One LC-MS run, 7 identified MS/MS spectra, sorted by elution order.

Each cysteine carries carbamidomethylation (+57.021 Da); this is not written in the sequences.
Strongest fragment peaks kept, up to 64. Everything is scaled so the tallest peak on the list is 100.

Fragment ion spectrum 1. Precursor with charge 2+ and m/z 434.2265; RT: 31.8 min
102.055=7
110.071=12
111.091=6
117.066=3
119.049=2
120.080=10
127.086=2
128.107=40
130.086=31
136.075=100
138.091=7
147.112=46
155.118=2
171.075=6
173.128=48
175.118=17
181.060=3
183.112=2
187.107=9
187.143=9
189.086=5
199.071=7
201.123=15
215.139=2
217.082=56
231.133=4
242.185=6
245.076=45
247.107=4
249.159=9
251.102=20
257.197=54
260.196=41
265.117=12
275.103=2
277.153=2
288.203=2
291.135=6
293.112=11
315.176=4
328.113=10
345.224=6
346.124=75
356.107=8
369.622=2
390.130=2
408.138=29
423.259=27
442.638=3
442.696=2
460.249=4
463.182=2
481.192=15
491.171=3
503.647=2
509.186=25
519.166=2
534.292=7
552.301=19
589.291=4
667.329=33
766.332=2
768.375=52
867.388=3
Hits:
1. VTDEYLK | 0.99
Mass error: -0.1 ppm
Bonds covered: 6 of 6
Measured neutral mass: 866.438 Da
What each peak is:
102.055=7 immonium E
110.071=12 unassigned
111.091=6 unassigned
117.066=3 unassigned
119.049=2 unassigned
120.080=10 unassigned
127.086=2 unassigned
128.107=40 unassigned
130.086=31 y1-NH3
136.075=100 immonium Y
138.091=7 unassigned
147.112=46 y1
155.118=2 unassigned
171.075=6 unassigned
173.128=48 a2
175.118=17 unassigned
181.060=3 unassigned
183.112=2 b2-H2O
187.107=9 unassigned
187.143=9 unassigned
189.086=5 int. TD-CO
199.071=7 int. TD-H2O
201.123=15 b2
215.139=2 unassigned
217.082=56 int. TD
231.133=4 unassigned
242.185=6 y2-H2O
245.076=45 int. DE
247.107=4 unassigned
249.159=9 int. YL-CO
251.102=20 unassigned
257.197=54 unassigned
260.196=41 y2
265.117=12 int. EY-CO
275.103=2 int. EY-H2O
277.153=2 int. YL
288.203=2 unassigned
291.135=6 unassigned
293.112=11 int. EY
315.176=4 unassigned
328.113=10 int. TDE-H2O
345.224=6 unassigned
346.124=75 int. TDE
356.107=8 unassigned
369.622=2 unassigned
390.130=2 int. DEY-H2O
408.138=29 int. DEY
423.259=27 y3
442.638=3 unassigned
442.696=2 unassigned
460.249=4 unassigned
463.182=2 unassigned
481.192=15 unassigned
491.171=3 unassigned
503.647=2 unassigned
509.186=25 int. TDEY
519.166=2 unassigned
534.292=7 y4-H2O
552.301=19 y4
589.291=4 unassigned
667.329=33 y5
766.332=2 unassigned
768.375=52 y6
867.388=3 unassigned

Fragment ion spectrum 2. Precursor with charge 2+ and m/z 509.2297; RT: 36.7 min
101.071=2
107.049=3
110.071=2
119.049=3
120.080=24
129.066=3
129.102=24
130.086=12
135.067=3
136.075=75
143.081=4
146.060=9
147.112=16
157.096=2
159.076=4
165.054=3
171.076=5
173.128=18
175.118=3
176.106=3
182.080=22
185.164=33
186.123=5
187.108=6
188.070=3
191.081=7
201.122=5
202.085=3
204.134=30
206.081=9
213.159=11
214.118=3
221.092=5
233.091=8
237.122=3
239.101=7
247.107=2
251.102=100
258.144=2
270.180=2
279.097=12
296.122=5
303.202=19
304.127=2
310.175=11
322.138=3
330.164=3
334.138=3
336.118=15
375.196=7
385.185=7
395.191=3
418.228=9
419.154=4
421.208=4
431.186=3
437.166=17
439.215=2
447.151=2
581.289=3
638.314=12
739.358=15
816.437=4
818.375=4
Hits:
1. DYTGYDVGK | 0.99
Mass error: -0.2 ppm
Bonds covered: 7 of 8
Measured neutral mass: 1016.445 Da
What each peak is:
101.071=2 unassigned
107.049=3 unassigned
110.071=2 unassigned
119.049=3 unassigned
120.080=24 unassigned
129.066=3 unassigned
129.102=24 y1-H2O
130.086=12 y1-NH3
135.067=3 unassigned
136.075=75 immonium Y
143.081=4 unassigned
146.060=9 unassigned
147.112=16 y1
157.096=2 int. VG
159.076=4 int. TG
165.054=3 unassigned
171.076=5 unassigned
173.128=18 unassigned
175.118=3 unassigned
176.106=3 unassigned
182.080=22 unassigned
185.164=33 unassigned
186.123=5 y2-H2O
187.108=6 y2-NH3
188.070=3 unassigned
191.081=7 unassigned
201.122=5 unassigned
202.085=3 unassigned
204.134=30 y2
206.081=9 unassigned
213.159=11 unassigned
214.118=3 unassigned
221.092=5 int. GY
233.091=8 unassigned
237.122=3 unassigned
239.101=7 unassigned
247.107=2 unassigned
251.102=100 a2
258.144=2 unassigned
270.180=2 unassigned
279.097=12 b2
296.122=5 unassigned
303.202=19 y3
304.127=2 int. YTG-H2O
310.175=11 unassigned
322.138=3 int. YTG
330.164=3 unassigned
334.138=3 unassigned
336.118=15 int. GYD
375.196=7 unassigned
385.185=7 unassigned
395.191=3 unassigned
418.228=9 y4
419.154=4 b4-H2O
421.208=4 unassigned
431.186=3 unassigned
437.166=17 b4
439.215=2 unassigned
447.151=2 unassigned
581.289=3 y5
638.314=12 y6
739.358=15 y7
816.437=4 unassigned
818.375=4 unassigned

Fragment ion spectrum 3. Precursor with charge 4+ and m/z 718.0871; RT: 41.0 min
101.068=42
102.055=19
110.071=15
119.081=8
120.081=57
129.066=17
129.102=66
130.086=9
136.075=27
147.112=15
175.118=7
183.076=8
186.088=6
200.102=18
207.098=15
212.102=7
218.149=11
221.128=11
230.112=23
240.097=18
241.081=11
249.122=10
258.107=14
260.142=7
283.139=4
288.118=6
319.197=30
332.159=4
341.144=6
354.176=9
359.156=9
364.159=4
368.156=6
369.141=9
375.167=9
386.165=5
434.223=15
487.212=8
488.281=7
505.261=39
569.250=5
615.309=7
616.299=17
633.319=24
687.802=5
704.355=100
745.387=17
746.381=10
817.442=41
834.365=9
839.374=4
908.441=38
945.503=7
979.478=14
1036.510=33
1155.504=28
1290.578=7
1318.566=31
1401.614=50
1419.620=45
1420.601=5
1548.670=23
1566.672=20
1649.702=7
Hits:
1. MKDTPEHSTQYTFTQEQIAQADTAK | 0.99
Mass error: -1.5 ppm
Bonds covered: 17 of 24
Measured neutral mass: 2868.319 Da
What each peak is:
101.068=42 unassigned
102.055=19 immonium E
110.071=15 immonium H
119.081=8 unassigned
120.081=57 immonium F
129.066=17 unassigned
129.102=66 y1-H2O
130.086=9 y1-NH3
136.075=27 immonium Y
147.112=15 y1
175.118=7 unassigned
183.076=8 unassigned
186.088=6 unassigned
200.102=18 int. AQ
207.098=15 unassigned
212.102=7 int. TQ-H2O
218.149=11 y2
221.128=11 int. TF-CO
230.112=23 int. TQ
240.097=18 int. QE-H2O
241.081=11 unassigned
249.122=10 int. TF
258.107=14 int. QE
260.142=7 b2
283.139=4 unassigned
288.118=6 int. ADT
319.197=30 y3
332.159=4 unassigned
341.144=6 int. TQE-H2O
354.176=9 unassigned
359.156=9 int. TQE
364.159=4 int. PEH
368.156=6 int. QEQ-H2O
369.141=9 unassigned
375.167=9 b3
386.165=5 int. QEQ
434.223=15 y4
487.212=8 int. TQEQ
488.281=7 unassigned
505.261=39 y5
569.250=5 b10-H2O(2+)
615.309=7 y6-H2O
616.299=17 y6-NH3
633.319=24 y6
687.802=5 unassigned
704.355=100 y7
745.387=17 unassigned
746.381=10 unassigned
817.442=41 y8
834.365=9 b14(2+)
839.374=4 b7
908.441=38 unassigned
945.503=7 y9
979.478=14 unassigned
1036.510=33 unassigned
1155.504=28 b10
1290.578=7 a11
1318.566=31 b11
1401.614=50 b12-H2O
1419.620=45 b12
1420.601=5 unassigned
1548.670=23 b13-H2O
1566.672=20 b13
1649.702=7 b14-H2O

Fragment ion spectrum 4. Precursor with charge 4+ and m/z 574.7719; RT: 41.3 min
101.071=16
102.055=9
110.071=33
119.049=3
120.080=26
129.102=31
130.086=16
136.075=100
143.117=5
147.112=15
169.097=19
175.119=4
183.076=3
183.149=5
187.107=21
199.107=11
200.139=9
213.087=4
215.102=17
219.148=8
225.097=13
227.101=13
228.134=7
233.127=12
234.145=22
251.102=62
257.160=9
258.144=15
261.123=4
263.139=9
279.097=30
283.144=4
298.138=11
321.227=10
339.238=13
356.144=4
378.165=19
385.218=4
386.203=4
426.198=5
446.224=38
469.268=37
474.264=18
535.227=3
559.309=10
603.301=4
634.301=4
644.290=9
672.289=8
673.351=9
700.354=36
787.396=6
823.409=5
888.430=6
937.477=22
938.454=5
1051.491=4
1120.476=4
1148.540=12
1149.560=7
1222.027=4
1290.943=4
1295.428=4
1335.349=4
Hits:
1. VDYVYFHSHPYTSPEAQQK | 0.99
Mass error: -0.5 ppm
Bonds covered: 10 of 18
Measured neutral mass: 2295.058 Da
What each peak is:
101.071=16 immonium Q
102.055=9 immonium E
110.071=33 immonium H
119.049=3 unassigned
120.080=26 immonium F
129.102=31 y1-H2O
130.086=16 y1-NH3
136.075=100 immonium Y
143.117=5 unassigned
147.112=15 y1
169.097=19 unassigned
175.119=4 unassigned
183.076=3 unassigned
183.149=5 unassigned
187.107=21 a2
199.107=11 int. PE-CO
200.139=9 unassigned
213.087=4 unassigned
215.102=17 b2
219.148=8 unassigned
225.097=13 int. HS
227.101=13 int. PE
228.134=7 unassigned
233.127=12 int. PY-CO
234.145=22 unassigned
251.102=62 int. DY-CO
257.160=9 y2-H2O
258.144=15 y2-NH3
261.123=4 int. PY
263.139=9 int. YV
279.097=30 int. DY
283.144=4 unassigned
298.138=11 int. PEA
321.227=10 unassigned
339.238=13 unassigned
356.144=4 unassigned
378.165=19 b3
385.218=4 y3-H2O
386.203=4 y3-NH3
426.198=5 int. YVY
446.224=38 unassigned
469.268=37 unassigned
474.264=18 y4
535.227=3 int. YFHS
559.309=10 unassigned
603.301=4 y5
634.301=4 y11-H2O(2+)
644.290=9 unassigned
672.289=8 unassigned
673.351=9 unassigned
700.354=36 y6
787.396=6 y7
823.409=5 unassigned
888.430=6 y8
937.477=22 unassigned
938.454=5 unassigned
1051.491=4 y9
1120.476=4 unassigned
1148.540=12 y10
1149.560=7 unassigned
1222.027=4 unassigned
1290.943=4 unassigned
1295.428=4 unassigned
1335.349=4 unassigned

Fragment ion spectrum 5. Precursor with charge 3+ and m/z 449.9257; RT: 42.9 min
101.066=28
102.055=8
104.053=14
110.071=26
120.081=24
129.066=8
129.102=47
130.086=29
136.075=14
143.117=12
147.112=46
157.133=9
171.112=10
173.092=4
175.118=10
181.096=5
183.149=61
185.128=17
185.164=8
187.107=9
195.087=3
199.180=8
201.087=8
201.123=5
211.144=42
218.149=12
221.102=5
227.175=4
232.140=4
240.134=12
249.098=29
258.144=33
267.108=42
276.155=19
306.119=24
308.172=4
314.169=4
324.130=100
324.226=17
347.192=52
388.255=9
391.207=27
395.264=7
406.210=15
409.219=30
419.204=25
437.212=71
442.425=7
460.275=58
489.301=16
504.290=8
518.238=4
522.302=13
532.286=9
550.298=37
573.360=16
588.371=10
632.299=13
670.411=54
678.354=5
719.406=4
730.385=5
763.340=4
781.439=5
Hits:
1. EHGIIQPIIAEK | 0.99
Mass error: -0.4 ppm
Bonds covered: 10 of 11
Measured neutral mass: 1346.755 Da
What each peak is:
101.066=28 unassigned
102.055=8 a1
104.053=14 unassigned
110.071=26 immonium H
120.081=24 unassigned
129.066=8 unassigned
129.102=47 y1-H2O
130.086=29 y1-NH3
136.075=14 unassigned
143.117=12 int. GI-CO
147.112=46 y1
157.133=9 int. IA-CO
171.112=10 int. GI
173.092=4 int. AE-CO
175.118=10 unassigned
181.096=5 unassigned
183.149=61 int. PI-CO
185.128=17 int. IA
185.164=8 unassigned
187.107=9 unassigned
195.087=3 int. HG
199.180=8 int. II-CO
201.087=8 int. AE
201.123=5 unassigned
211.144=42 int. PI
218.149=12 unassigned
221.102=5 unassigned
227.175=4 int. II
232.140=4 unassigned
240.134=12 unassigned
249.098=29 b2-H2O
258.144=33 y2-H2O
267.108=42 b2
276.155=19 y2
306.119=24 b3-H2O
308.172=4 int. HGI
314.169=4 int. IAE
324.130=100 b3
324.226=17 int. PII
347.192=52 y3
388.255=9 unassigned
391.207=27 unassigned
395.264=7 int. PIIA
406.210=15 unassigned
409.219=30 a4
419.204=25 b4-H2O
437.212=71 b4
442.425=7 unassigned
460.275=58 y4
489.301=16 unassigned
504.290=8 unassigned
518.238=4 unassigned
522.302=13 a5
532.286=9 b5-H2O
550.298=37 b5
573.360=16 y5
588.371=10 unassigned
632.299=13 unassigned
670.411=54 y6
678.354=5 b6
719.406=4 unassigned
730.385=5 unassigned
763.340=4 unassigned
781.439=5 y7-NH3
Likely co-fragmented peptide: KGYGPEMVTGLAK (3+), giving y2 218.149, y4 388.255, b4 406.210, y5 489.301, y6 588.371, b6 632.299, y7 719.406, b7 763.340

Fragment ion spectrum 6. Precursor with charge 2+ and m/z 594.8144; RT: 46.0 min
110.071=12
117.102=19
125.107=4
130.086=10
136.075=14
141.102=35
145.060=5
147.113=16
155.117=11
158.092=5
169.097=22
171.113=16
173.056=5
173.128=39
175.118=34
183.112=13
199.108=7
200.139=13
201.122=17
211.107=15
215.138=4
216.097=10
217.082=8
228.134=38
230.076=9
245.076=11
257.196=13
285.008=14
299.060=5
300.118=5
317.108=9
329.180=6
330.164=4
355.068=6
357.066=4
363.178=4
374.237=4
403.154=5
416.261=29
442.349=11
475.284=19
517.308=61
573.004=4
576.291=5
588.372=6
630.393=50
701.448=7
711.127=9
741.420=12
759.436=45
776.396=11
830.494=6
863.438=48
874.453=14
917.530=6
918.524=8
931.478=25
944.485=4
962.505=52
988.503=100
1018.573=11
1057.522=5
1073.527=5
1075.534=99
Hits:
1. LSGGDELTGALR | 0.99
Mass error: -0.3 ppm
Bonds covered: 9 of 11
Measured neutral mass: 1187.614 Da
What each peak is:
110.071=12 unassigned
117.102=19 unassigned
125.107=4 unassigned
130.086=10 unassigned
136.075=14 unassigned
141.102=35 unassigned
145.060=5 int. SG
147.113=16 unassigned
155.117=11 unassigned
158.092=5 y1-NH3
169.097=22 unassigned
171.113=16 unassigned
173.056=5 int. GD
173.128=39 a2
175.118=34 y1
183.112=13 b2-H2O
199.108=7 unassigned
200.139=13 unassigned
201.122=17 b2
211.107=15 unassigned
215.138=4 int. LT
216.097=10 unassigned
217.082=8 int. DE-CO
228.134=38 unassigned
230.076=9 int. GGD
245.076=11 int. DE
257.196=13 unassigned
285.008=14 unassigned
299.060=5 unassigned
300.118=5 unassigned
317.108=9 int. SGGD
329.180=6 unassigned
330.164=4 unassigned
355.068=6 unassigned
357.066=4 unassigned
363.178=4 unassigned
374.237=4 unassigned
403.154=5 unassigned
416.261=29 y4
442.349=11 unassigned
475.284=19 unassigned
517.308=61 y5
573.004=4 unassigned
576.291=5 unassigned
588.372=6 unassigned
630.393=50 y6
701.448=7 unassigned
711.127=9 unassigned
741.420=12 y7-H2O
759.436=45 y7
776.396=11 unassigned
830.494=6 unassigned
863.438=48 unassigned
874.453=14 y8
917.530=6 unassigned
918.524=8 unassigned
931.478=25 y9
944.485=4 unassigned
962.505=52 unassigned
988.503=100 y10
1018.573=11 unassigned
1057.522=5 y11-H2O
1073.527=5 unassigned
1075.534=99 y11
Likely co-fragmented peptide: APTSELITNIK (2+), giving y1 147.113, b2 169.097, y3 374.237, y4 475.284, y5 588.372, y6 701.448, y7 830.494, y8 917.530, y9 1018.573

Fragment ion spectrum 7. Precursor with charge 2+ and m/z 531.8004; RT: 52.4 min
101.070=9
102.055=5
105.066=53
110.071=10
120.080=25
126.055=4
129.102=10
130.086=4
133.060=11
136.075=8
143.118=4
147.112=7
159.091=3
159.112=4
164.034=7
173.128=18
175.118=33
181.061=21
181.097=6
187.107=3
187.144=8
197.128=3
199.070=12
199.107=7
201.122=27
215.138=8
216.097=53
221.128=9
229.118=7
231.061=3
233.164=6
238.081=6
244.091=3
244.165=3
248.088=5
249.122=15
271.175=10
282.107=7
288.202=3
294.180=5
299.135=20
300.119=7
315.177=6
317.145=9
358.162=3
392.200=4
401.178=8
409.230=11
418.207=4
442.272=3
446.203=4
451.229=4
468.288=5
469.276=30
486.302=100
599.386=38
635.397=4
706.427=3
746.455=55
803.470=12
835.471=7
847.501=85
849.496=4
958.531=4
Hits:
1. SQTFIPTLR | 0.99
Mass error: -0.7 ppm
Bonds covered: 6 of 8
Measured neutral mass: 1061.586 Da
What each peak is:
101.070=9 immonium Q
102.055=5 unassigned
105.066=53 unassigned
110.071=10 unassigned
120.080=25 immonium F
126.055=4 unassigned
129.102=10 unassigned
130.086=4 unassigned
133.060=11 unassigned
136.075=8 unassigned
143.118=4 unassigned
147.112=7 unassigned
159.091=3 unassigned
159.112=4 unassigned
164.034=7 unassigned
173.128=18 unassigned
175.118=33 y1
181.061=21 unassigned
181.097=6 int. PT-H2O
187.107=3 unassigned
187.144=8 int. TL-CO
197.128=3 int. TL-H2O
199.070=12 b2-NH3
199.107=7 int. PT
201.122=27 unassigned
215.138=8 int. TL
216.097=53 b2
221.128=9 int. TF-CO
229.118=7 unassigned
231.061=3 unassigned
233.164=6 unassigned
238.081=6 unassigned
244.091=3 unassigned
244.165=3 unassigned
248.088=5 unassigned
249.122=15 int. TF
271.175=10 y2-NH3
282.107=7 unassigned
288.202=3 y2
294.180=5 unassigned
299.135=20 b3-H2O
300.119=7 b3-NH3
315.177=6 unassigned
317.145=9 b3
358.162=3 unassigned
392.200=4 unassigned
401.178=8 unassigned
409.230=11 unassigned
418.207=4 unassigned
442.272=3 unassigned
446.203=4 b4-H2O
451.229=4 unassigned
468.288=5 y4-H2O
469.276=30 y4-NH3
486.302=100 y4
599.386=38 y5
635.397=4 unassigned
706.427=3 unassigned
746.455=55 y6
803.470=12 unassigned
835.471=7 unassigned
847.501=85 y7
849.496=4 unassigned
958.531=4 y8-NH3

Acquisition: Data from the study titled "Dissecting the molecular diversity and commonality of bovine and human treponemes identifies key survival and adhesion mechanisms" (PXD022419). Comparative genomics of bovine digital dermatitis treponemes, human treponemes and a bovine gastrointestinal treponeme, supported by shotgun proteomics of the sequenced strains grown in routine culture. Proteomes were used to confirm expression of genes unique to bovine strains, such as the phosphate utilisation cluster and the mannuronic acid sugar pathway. Sample conditions: material: cell pellet. Digestion enzyme: trypsin. Data were collected on Q Exactive.